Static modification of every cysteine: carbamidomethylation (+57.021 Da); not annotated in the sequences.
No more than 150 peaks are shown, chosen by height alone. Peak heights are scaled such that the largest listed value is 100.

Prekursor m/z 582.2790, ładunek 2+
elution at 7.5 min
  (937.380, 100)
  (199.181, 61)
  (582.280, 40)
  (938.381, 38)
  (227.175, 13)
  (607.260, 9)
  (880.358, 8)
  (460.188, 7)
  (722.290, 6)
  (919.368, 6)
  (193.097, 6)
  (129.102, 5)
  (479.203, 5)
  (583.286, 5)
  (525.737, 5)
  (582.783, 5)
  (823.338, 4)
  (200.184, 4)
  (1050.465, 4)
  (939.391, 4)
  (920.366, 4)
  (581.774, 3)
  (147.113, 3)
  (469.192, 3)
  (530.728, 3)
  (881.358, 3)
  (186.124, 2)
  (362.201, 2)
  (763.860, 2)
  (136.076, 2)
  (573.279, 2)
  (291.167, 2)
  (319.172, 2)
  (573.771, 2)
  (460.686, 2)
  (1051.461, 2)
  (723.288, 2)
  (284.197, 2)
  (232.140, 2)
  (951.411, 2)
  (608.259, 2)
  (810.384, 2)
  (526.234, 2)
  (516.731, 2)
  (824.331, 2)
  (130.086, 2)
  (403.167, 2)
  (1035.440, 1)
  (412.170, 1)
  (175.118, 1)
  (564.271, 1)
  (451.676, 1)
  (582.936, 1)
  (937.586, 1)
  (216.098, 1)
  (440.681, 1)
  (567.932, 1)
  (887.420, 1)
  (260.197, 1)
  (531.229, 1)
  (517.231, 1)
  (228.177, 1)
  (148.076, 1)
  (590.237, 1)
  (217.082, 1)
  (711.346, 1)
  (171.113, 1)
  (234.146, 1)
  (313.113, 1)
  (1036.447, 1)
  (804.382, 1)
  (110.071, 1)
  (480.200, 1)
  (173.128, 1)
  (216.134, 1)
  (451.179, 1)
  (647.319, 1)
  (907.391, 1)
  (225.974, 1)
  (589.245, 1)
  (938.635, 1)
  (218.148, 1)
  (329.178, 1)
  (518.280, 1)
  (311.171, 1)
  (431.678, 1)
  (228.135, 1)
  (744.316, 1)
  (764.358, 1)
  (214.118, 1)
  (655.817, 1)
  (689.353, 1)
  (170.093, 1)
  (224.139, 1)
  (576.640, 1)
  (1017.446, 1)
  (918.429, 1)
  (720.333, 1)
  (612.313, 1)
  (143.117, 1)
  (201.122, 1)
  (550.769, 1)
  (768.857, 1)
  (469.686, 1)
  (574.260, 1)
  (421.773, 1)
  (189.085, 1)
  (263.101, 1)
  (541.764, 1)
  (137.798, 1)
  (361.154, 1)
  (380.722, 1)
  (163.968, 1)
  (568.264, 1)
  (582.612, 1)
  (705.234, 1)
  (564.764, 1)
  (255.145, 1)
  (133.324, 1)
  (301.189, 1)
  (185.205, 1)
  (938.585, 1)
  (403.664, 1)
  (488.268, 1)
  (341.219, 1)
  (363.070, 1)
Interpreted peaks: 175.118 y1 +R, 232.140 y2 +G, 319.172 y3 +S, 479.203 y4 +C, 607.260 y5 +Q, 722.290 y6 +D, 823.338 y7 +T, 412.170 y7++, 880.358 y8 +G, 440.681 y8++, 937.380 y9 +G, 469.192 y9++, 1050.465 y10 +I, 525.737 y10++, 227.175 b2 +LI, 284.197 b3 +G, 341.219 b4 +G, 589.245 y5-H2O, 590.237 y5-NH3, 403.167 y7-H2O++, 431.678 y8-H2O++, 919.368 y9-H2O, 460.188 y9-H2O++, 516.731 y10-H2O++, 199.181 a2, 573.279 p-H2O++, 573.771 p-NH3++, 582.280 p++, 143.117 int. IG-CO, 171.113 int. IG, 216.098 int. GGT, 217.082 int. TD, 228.135 int. IGG, 200.184 a2 M+1, 228.177 b2 M+1, 460.686 y9-H2O++ M+1, 517.231 y10-H2O++ M+1, 526.234 y10++ M+1, 582.783 p++ M+1, 583.286 p++ M+2, 608.259 y5 M+1, 723.288 y6 M+1, 881.358 y8 M+1, 920.366 y9-H2O M+1, 938.381 y9 M+1, 939.391 y9 M+2, 1051.461 y10 M+1
Proposed peptide: LIGGTDQCSGR, very strong
Elemental formula: C45H78N16O18S | Calculated monoisotopic mass: 1162.5401 Da | Matched intensity: 81% | Bond coverage: 10 of 10 | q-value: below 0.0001 | Neutral mass: 1162.543 Da | Order not fixed by the main ion series: none

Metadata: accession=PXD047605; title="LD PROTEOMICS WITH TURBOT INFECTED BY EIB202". Biological source: Scophthalmus maximus. Experimental condition: material: liver lipid droplets; time: 48 hours post-injection; treatment: PBS injection (control). enzyme=trypsin. The peptide ions were fragmented by HCD; the mass spectrometer was Q Exactive HF.